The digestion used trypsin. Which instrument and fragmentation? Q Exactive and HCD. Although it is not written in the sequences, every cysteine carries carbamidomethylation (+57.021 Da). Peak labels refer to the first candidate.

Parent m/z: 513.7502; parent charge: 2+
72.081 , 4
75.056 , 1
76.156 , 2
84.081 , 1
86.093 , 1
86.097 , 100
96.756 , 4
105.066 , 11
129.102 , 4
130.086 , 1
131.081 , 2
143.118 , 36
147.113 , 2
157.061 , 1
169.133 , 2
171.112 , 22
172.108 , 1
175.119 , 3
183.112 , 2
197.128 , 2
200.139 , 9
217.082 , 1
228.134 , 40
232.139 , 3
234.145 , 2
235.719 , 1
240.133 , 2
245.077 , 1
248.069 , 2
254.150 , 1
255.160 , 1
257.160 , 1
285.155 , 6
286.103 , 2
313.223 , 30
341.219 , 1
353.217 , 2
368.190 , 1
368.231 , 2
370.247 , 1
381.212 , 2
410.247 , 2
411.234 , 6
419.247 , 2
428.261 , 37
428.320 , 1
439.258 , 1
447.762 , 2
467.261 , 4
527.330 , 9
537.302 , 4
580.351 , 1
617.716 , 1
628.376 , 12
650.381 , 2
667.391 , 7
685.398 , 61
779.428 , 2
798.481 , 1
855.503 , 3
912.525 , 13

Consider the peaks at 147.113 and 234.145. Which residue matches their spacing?
The separation is 87.032, consistent with serine (S) at residue mass 87.032.

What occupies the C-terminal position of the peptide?
Lysine [K].

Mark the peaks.
147.113 is y1 +K, 234.145 is y2 +S, 381.212 is y3 +F, 537.302 is y5 +GV, 650.381 is y6 +I, 779.428 is y7 +E, 248.069 is b2 +SC, 129.102 is y1-H2O, 130.086 is y1-NH3, 72.081 is immonium V, 84.081 is immonium K-NH3, 86.097 is immonium L/I

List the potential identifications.
SCEIGVFSK, near certain

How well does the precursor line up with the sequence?
Calc. m/z 513.7499, error +0.6 ppm.